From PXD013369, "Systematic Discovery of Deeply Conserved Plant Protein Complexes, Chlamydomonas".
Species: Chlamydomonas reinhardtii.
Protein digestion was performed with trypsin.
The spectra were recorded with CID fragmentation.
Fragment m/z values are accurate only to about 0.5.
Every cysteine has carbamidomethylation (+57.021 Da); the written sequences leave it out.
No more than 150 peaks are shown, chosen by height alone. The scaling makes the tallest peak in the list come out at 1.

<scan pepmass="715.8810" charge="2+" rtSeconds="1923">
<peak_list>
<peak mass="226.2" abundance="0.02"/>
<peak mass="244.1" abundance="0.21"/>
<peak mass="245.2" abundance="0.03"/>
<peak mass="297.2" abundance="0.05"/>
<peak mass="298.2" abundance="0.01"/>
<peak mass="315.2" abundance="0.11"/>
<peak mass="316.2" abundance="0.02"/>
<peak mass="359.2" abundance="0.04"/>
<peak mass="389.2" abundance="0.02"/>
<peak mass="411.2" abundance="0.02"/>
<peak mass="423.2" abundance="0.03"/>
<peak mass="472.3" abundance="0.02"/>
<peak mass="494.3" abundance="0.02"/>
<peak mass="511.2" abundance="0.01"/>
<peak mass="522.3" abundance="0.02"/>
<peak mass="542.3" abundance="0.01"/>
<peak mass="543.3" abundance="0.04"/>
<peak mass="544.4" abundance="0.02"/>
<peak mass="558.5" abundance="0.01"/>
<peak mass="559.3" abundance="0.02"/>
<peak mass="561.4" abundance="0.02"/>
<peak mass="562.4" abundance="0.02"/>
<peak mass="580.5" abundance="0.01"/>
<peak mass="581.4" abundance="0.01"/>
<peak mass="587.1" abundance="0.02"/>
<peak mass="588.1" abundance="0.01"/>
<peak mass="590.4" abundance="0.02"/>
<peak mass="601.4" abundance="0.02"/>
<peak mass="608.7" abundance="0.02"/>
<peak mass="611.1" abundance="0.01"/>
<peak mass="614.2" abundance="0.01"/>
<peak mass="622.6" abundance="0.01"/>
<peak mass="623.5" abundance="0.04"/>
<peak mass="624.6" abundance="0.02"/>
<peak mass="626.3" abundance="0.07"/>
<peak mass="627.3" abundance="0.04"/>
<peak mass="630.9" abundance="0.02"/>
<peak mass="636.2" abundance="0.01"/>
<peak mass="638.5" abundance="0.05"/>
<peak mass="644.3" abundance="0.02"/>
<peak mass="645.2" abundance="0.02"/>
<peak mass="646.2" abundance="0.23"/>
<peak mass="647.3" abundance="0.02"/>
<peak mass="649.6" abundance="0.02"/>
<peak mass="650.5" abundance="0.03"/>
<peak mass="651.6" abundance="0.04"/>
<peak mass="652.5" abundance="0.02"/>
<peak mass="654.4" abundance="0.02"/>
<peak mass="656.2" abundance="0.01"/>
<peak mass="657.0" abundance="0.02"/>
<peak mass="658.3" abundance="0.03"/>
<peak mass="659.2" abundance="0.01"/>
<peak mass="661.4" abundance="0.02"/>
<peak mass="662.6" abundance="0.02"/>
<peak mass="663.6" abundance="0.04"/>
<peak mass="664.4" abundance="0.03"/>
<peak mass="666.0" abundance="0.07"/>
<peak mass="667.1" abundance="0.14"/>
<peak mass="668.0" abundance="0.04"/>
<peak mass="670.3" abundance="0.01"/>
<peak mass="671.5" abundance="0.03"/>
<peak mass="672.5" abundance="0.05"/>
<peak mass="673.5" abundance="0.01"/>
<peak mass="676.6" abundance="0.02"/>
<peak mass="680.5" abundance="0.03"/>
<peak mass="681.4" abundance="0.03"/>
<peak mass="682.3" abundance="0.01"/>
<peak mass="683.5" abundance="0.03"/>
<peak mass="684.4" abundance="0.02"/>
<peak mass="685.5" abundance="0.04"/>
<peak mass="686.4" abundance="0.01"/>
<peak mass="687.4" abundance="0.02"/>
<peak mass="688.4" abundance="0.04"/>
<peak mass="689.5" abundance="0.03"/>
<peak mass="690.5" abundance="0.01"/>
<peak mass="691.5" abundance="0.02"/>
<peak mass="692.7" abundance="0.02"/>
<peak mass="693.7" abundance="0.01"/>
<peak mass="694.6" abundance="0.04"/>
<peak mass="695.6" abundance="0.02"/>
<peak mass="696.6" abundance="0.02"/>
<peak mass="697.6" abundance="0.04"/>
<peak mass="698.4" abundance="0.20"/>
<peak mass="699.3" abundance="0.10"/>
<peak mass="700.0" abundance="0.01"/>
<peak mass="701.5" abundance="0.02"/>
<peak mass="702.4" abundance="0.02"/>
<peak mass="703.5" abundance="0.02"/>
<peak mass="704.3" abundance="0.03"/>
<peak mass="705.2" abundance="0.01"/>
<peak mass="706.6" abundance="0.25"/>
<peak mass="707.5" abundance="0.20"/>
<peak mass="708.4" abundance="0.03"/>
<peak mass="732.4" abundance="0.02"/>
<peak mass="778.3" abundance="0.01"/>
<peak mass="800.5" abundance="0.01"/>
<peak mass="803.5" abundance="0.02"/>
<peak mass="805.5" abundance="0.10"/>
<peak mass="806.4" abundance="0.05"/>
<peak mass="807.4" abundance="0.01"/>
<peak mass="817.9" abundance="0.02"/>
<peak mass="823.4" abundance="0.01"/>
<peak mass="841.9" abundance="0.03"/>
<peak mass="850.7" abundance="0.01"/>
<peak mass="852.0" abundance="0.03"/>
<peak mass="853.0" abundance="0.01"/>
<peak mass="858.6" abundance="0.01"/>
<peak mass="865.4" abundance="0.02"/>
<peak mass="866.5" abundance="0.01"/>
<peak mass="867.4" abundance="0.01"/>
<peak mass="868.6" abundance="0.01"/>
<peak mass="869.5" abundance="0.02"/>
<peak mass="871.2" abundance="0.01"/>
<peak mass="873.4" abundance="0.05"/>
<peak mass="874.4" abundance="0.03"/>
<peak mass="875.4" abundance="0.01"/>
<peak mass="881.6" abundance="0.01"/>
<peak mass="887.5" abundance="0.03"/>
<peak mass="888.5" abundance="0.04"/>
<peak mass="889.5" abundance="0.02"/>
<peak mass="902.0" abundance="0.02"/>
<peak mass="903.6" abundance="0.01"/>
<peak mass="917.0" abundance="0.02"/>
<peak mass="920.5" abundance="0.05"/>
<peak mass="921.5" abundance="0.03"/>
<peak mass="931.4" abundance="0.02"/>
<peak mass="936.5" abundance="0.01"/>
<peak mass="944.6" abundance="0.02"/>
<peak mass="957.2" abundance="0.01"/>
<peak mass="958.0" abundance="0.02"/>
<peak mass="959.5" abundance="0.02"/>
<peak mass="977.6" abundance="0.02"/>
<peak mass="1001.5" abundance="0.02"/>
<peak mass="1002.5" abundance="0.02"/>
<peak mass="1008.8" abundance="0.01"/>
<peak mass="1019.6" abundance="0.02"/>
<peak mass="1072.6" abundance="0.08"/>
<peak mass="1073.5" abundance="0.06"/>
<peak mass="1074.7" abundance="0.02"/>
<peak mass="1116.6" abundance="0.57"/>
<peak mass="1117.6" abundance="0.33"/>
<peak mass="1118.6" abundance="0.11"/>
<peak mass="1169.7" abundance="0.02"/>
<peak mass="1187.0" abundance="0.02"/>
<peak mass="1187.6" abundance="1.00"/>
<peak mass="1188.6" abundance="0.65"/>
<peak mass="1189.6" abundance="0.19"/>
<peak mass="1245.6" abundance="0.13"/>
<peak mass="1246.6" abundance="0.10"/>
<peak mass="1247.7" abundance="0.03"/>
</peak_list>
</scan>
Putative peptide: GKEPVDVYAIDPK (confidence 0.99)
PTMs: none; Elemental formula: C65H103N15O21; Calculated monoisotopic mass: 1429.7453 Da; Error: +1.5 ppm; Share of listed intensity explained: 50%; From protein: Uncharacterized protein (CHLRE_08g378601v5, A0A2K3DHV9); Protein positions: 35-47; Neutral mass: 1429.747 Da; Order taken from the database: V7-Y8, A9-I10, P12-K13
Ions assigned:
y2-H2O	226.2
y2	244.1
b3-H2O	297.2
b3	315.2
y3	359.2
y5	543.3
y5 isotope	544.4
b6	626.3
b6 isotope	627.3
y12++	687.4
y6-H2O	688.4
y7	805.5
y7 isotope	806.4
b8	888.5
b8 isotope	889.5
y8	920.5
y8 isotope	921.5
y9	1019.6
b10	1072.6
b10 isotope	1073.5
y10	1116.6
y10 isotope	1117.6
b11	1187.6
b11 isotope	1188.6
y11	1245.6
y11 isotope	1246.6